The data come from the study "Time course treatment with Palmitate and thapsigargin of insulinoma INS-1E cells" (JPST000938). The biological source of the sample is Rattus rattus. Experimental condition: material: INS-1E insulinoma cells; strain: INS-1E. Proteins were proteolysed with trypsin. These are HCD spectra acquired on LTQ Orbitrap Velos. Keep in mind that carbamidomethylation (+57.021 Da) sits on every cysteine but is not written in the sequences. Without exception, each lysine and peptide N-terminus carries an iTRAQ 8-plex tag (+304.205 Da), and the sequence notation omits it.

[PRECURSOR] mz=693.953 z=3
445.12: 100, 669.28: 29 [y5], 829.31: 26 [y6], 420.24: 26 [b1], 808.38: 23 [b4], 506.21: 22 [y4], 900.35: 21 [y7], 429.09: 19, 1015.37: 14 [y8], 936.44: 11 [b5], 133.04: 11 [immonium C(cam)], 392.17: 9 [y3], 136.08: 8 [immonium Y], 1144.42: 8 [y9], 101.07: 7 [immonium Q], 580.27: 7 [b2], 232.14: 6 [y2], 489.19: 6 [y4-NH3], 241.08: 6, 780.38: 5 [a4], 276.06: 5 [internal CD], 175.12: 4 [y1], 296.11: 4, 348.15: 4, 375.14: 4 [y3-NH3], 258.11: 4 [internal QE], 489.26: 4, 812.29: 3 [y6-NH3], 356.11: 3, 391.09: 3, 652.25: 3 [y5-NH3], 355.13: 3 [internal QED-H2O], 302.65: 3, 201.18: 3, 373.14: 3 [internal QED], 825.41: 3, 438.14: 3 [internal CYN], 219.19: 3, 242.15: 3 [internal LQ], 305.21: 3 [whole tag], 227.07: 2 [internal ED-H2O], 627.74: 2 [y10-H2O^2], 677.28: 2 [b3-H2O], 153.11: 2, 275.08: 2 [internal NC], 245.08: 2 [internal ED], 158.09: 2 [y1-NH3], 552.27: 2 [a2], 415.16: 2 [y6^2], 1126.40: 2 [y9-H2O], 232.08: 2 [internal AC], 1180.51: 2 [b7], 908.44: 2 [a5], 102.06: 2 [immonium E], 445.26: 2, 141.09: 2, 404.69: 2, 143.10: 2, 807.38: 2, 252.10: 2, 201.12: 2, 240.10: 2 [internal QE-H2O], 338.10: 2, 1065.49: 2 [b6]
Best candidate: DCDLQEDACYNCGR
Estimated probability: 99%
PTMs: only the fixed ones | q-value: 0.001 | Protein match: CCHC-type zinc finger nucleic acid binding protein (Cnbp, P62634) | Neutral mass: 2078.837 Da